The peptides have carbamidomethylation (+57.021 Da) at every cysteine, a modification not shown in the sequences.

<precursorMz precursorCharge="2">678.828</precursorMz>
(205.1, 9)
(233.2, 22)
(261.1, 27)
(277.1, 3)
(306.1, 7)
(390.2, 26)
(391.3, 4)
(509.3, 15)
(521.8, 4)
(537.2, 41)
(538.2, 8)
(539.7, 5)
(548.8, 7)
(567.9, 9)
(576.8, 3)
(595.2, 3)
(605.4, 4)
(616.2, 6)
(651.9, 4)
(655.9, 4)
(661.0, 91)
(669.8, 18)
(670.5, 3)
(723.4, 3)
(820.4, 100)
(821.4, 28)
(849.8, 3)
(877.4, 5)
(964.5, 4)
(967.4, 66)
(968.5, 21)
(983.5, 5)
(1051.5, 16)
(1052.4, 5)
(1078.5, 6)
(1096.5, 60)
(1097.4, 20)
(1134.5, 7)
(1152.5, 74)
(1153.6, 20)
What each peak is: 205.1 (y1), 306.1 (y2), 595.2 (y5), 723.4 (y6), 820.4 (y7), 967.4 (y8), 1096.5 (y9), 548.8 (y9^2+), 605.4 (y10^2+), 261.1 (b2), 390.2 (b3), 537.2 (b4), 877.4 (b7), 964.5 (b8), 1051.5 (b9), 1152.5 (b10), 576.8 (b10^2+), 1078.5 (y9-18), 539.7 (y9-18^2+), 616.2 (b5-18), 1134.5 (b10-18), 567.9 (b10-18^2+), 233.2 (a2), 509.3 (a4), 669.8 (p-18^2+), 391.3 (b3 M+1), 538.2 (b4 M+1), 821.4 (y7 M+1), 968.5 (y8 M+1), 1052.4 (b9 M+1), 1097.4 (y9 M+1), 1153.6 (b10 M+1)
Possible sequences: {"FLEFPKDSSTW": "high"}
Modifications: none | Theoretical neutral mass: 1355.6398 Da | Intensity explained: 85% | Bond coverage: 10 of 10 | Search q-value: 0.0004 | Species: Homo sapiens | Precursor neutral mass: 1355.641 Da | Order not shown by the fragments: none

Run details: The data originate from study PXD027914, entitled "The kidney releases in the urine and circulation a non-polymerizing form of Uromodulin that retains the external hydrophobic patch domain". The sample is from Homo sapiens. Experimental condition: method: Orbitrap Fusion Lumos, chymotrypsin digest, CID. Protease used: chymotrypsin. Acquired with CID fragmentation. Fragment tolerance: 0.5 m/z.